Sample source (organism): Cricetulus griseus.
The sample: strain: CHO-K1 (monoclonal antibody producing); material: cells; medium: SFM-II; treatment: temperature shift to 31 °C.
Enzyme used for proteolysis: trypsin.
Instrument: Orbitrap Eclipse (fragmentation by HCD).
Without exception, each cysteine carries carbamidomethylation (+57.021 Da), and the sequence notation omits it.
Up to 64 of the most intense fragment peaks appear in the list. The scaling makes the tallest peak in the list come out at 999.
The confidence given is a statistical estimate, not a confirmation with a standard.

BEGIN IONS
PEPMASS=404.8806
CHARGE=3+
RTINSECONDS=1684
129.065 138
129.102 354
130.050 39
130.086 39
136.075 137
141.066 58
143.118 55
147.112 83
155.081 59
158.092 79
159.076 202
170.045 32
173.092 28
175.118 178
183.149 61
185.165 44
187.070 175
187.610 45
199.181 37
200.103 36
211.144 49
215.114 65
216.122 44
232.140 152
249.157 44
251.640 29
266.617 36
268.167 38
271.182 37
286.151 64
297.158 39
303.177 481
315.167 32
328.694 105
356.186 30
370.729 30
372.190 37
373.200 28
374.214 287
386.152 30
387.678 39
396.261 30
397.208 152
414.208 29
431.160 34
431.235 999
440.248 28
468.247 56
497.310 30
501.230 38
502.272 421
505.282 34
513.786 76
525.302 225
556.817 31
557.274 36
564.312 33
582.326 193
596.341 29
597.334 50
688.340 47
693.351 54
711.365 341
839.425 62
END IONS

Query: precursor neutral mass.
By the relation M = (m/z − 1.00728) × 3, M is 1211.620 Da.

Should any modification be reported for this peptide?
Negative.

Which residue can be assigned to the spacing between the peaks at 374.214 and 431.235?
Observed 57.021, residue mass 57.021, matched to glycine (G).

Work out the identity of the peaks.
175.118 (y(1)+) | 232.140 (y(2)+) | 303.177 (y(3)+) | 374.214 (y(4)+) | 187.610 (y(4)++) | 431.235 (y(5)+) | 216.122 (y(5)++) | 502.272 (y(6)+) | 251.640 (y(6)++) | 688.340 (y(8)+) | 513.786 (y(11)++) | 187.070 (b(2)+) | 315.167 (b(3)+) | 525.302 (b(5)+) | 582.326 (b(6)+) | 711.365 (b(7)+) | 356.186 (b(7)++) | 839.425 (b(9)+) | 158.092 (y(1)-NH3+) | 215.114 (y(2)-NH3+) | 286.151 (y(3)-NH3+) | 414.208 (y(5)-NH3+) | 297.158 (b(3)-H2O+) | 564.312 (b(6)-H2O+) | 693.351 (b(7)-H2O+) | 159.076 (a(2)+) | 497.310 (a(5)+) | 129.065 (int. AG) | 183.149 (int. PL-CO) | 200.103 (int. AGA) | 211.144 (int. PL) | 268.167 (int. PLG) | 396.261 (int. KPLG) | 397.208 (int. PLGE) | 468.247 (int. PLGEA)

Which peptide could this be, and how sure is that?
1) DAKPLGEAGAAGR (0.99)

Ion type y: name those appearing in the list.
y1, y2, y3, y4, y5, y6, y8 and y11.

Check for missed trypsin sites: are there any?
No site was missed.

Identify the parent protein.
Induced myeloid leukemia cell differentiation protein Mcl-1 homolog (Mcl1, A0A8C2MG79), residues 185 to 197; it is shared, with other genes numbering 1.

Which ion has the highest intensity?
The signal at m/z 431.235 corresponds to y(5)+, namely the last 5 residues (GAAGR), charge 1+.